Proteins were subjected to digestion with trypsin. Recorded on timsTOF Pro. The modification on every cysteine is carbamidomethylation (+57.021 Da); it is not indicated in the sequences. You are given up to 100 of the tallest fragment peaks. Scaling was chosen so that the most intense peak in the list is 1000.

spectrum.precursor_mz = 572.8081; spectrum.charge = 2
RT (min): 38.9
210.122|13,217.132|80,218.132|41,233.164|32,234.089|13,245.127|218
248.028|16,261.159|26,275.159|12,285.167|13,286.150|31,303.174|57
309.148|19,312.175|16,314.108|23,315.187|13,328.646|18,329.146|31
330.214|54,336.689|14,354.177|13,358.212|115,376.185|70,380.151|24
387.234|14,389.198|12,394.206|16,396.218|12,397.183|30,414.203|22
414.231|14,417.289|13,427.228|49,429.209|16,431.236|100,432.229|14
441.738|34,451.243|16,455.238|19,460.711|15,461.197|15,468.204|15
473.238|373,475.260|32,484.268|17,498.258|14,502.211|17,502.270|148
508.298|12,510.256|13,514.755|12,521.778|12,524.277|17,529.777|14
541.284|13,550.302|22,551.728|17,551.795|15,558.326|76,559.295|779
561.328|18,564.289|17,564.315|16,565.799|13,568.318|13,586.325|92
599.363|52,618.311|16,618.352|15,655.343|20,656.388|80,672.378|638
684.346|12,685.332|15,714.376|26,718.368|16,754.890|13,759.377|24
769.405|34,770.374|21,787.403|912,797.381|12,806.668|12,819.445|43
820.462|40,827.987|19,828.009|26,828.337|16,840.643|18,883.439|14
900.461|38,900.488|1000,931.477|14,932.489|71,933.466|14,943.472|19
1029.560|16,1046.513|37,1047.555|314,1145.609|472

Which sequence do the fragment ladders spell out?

Precursor neutral mass is 1143.602 Da (m/z 572.8081, charge state 2+).

y series, read from the C-terminus, starting from water plus a proton (19.018):
y2 303.174: +284.156 = tentatively Q + R, order unknown
y3 431.236: +128.062 = Q
y4 502.270: +71.034 = A
y5 559.295: +57.025 = G
y6 672.378: +113.083 = L/I
y7 787.403: +115.025 = D
y8 900.488: +113.085 = L/I
y9 1047.555: +147.067 = F
Final y -> MH+: 97.05 = P

The b series is read from the N-terminus and starts from a proton (1.007):
b2 245.127: +244.120 = tentatively F + P, or L/I + M, order unknown
b3 358.212: +113.085 = L/I
b4 473.238: +115.026 = D
b5 586.325: +113.087 = L/I
b? 714.376: +128.051 = tentatively Q, or A + G, order unknown
Step from the final b ion to the whole peptide (MH+ - H2O): 412.22 = an open gap

These singly charged ions give only part of the sequence: PFLDLGAQ(284.156 Da). Each L may be isoleucine.

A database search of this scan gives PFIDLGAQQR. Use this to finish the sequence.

QR accounts for the 284.156 gap (calc. 284.160).
Peptide mass: 1143.604 Da (calculated).

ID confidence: very high, 99%
Labelled peaks: [(900.49, "y8"), (787.40, "y7"), (559.30, "y5"), (672.38, "y6"), (473.24, "b4"), (1047.56, "y9"), (245.13, "b2"), (502.27, "y4"), (358.21, "b3"), (431.24, "y3"), (586.33, "b5"), (217.13, "a2"), (558.33, "a5"), (376.19, "internal FID"), (303.17, "y2"), (330.21, "a3"), (441.74, "y8-H2O(2+)"), (769.41, "y7-H2O"), (233.16, "internal FI-CO"), (286.15, "y2-NH3"), (714.38, "b7"), (261.16, "internal FI"), (414.20, "y3-NH3"), (770.37, "y7-NH3"), (655.34, "y6-NH3"), (564.29, "prec-NH3(2+)"), (524.28, "y9(2+)"), (1029.56, "y9-H2O"), (394.21, "y7(2+)"), (336.69, "y6(2+)"), (568.32, "b5-H2O"), (285.17, "y2-H2O")]